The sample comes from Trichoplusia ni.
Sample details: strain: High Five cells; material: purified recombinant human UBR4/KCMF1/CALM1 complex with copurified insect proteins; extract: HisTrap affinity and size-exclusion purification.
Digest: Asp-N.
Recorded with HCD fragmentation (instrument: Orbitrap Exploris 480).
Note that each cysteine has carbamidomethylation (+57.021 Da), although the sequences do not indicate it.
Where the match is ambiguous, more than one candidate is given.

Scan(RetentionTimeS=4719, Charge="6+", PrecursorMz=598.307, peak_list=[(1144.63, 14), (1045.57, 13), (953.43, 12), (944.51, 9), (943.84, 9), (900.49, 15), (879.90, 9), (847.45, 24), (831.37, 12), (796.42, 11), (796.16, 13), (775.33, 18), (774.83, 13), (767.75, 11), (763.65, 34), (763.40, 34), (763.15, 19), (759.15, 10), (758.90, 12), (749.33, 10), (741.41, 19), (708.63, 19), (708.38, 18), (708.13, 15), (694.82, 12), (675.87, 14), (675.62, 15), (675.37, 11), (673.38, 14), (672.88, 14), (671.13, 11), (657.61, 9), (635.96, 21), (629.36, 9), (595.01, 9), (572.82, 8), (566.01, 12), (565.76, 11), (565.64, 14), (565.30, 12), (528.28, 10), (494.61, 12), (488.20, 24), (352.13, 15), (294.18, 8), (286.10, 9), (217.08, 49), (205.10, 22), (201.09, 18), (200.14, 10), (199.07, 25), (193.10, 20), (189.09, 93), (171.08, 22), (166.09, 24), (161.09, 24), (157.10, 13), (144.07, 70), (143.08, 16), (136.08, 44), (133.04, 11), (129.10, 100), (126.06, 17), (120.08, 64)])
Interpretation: DTSTMGYMAAKKHLEINPDHSIVETLRQKAEA
ID confidence: 90%
Formula: C153H250N44O51S2
Calculated monoisotopic mass: 3583.7763 Da
Explained intensity: 33%
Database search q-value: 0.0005
Source protein: Heat shock protein 83 (LOC113496266, A0A7E5VSK5)
Taxon: Trichoplusia ni
Neutral mass: 3583.798 Da
Order taken from the database: D1-T2, S3-Y7, M8-N17, P18-D19, E24-A32
Peaks accounted for:
- imm(Y), 136.08
- a2, 189.09
- b2-H2O, 199.07
- y2-H2O, 201.09
- b2, 217.08
- b3-H2O, 286.10
- internal MGY, 352.13
- y13(3+), 494.61
- y5-H2O, 528.28
- y15(3+), 565.30
- y15(3+) 13C, 565.64
- y10(2+), 572.82
- y11(2+), 629.36
- y12(2+), 672.88
- y12(2+) 13C, 673.38
- y13(2+), 741.41
- y15(2+), 847.45
- y25(3+), 943.84
- y9, 1045.57
- y10, 1144.63